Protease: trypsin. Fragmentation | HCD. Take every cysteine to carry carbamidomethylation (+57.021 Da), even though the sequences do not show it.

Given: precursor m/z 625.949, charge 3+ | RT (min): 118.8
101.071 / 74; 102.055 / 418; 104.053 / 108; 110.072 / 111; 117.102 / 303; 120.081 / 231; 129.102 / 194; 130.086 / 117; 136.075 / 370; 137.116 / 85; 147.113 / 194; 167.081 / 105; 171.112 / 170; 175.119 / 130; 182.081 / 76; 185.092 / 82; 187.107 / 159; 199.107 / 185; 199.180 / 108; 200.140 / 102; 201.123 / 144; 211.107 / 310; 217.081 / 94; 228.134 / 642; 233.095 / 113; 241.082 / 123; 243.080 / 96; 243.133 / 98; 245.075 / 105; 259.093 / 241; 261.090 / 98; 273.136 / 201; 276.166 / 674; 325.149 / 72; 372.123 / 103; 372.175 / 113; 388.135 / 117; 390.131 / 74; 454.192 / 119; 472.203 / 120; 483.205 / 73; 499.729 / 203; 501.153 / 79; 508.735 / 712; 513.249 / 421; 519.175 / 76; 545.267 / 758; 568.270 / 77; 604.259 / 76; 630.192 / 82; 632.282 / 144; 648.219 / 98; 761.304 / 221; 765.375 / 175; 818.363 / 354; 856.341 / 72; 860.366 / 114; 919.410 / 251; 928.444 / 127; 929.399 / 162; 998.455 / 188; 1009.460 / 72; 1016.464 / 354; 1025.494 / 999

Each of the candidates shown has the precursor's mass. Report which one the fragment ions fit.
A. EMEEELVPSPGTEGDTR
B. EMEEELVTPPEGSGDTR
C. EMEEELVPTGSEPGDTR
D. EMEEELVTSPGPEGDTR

EMEEELVPTGSEPGDTR, labeled C. Matches (b and y ions) = 11 for A, 11 for B, 14 for C and 10 for D.

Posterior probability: 0.99
Assigned peaks: 545.267 [y5] | 508.735 [y10^2] | 276.166 [y2] | 102.055 [a1] | 1016.464 [y10] | 818.363 [y8] | 919.410 [y9] | 259.093 [int(EE)] | 761.304 [b6] | 499.729 [y10-18^2] | 273.136 [y5^2] | 998.455 [y10-18] | 199.107 [int(PT)] | 171.112 [int(PT-28)] | 175.119 [y1] | 241.082 [int(EE-18)] | 472.203 [int(PTGSE)] | 388.135 [int(EEE)] | 860.366 [b7] | 372.175 [int(EEL)] | 233.095 [a2] | 104.053 [immonium M] | 372.123 [b3-18] | 261.090 [b2] | 648.219 [b5] | 243.133 [int(EL)] | 243.080 [b2-18] | 217.081 [int(SE)] | 519.175 [b4] | 390.131 [b3]